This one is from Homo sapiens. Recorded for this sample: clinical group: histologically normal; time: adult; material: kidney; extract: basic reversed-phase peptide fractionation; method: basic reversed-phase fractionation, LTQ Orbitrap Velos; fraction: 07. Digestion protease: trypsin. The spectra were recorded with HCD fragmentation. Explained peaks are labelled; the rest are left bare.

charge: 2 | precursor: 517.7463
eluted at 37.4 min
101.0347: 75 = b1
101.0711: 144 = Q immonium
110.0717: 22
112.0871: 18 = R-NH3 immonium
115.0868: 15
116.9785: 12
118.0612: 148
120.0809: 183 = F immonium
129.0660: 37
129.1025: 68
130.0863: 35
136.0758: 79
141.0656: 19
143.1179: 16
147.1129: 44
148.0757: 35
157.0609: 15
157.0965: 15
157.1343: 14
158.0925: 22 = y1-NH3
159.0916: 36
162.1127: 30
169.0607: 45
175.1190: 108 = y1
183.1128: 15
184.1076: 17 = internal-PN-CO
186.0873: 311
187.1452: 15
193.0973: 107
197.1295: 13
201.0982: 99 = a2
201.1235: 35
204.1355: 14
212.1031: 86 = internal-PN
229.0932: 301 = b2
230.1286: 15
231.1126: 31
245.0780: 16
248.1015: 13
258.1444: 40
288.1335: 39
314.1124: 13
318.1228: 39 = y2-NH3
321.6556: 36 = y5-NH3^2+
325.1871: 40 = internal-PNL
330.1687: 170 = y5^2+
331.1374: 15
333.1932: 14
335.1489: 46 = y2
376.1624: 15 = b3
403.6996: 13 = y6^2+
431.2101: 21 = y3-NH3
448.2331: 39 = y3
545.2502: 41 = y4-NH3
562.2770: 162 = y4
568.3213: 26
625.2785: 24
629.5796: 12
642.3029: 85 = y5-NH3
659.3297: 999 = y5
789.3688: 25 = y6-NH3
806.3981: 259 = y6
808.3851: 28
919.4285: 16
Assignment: (carb)-GQFPNLC(cam)R (99%)
Modified residues: carbamylation on the N-terminus and carbamidomethylation on C7; Error: +1.6 ppm; Source protein: Lactotransferrin (LTF, P02788); Protein positions: 183-190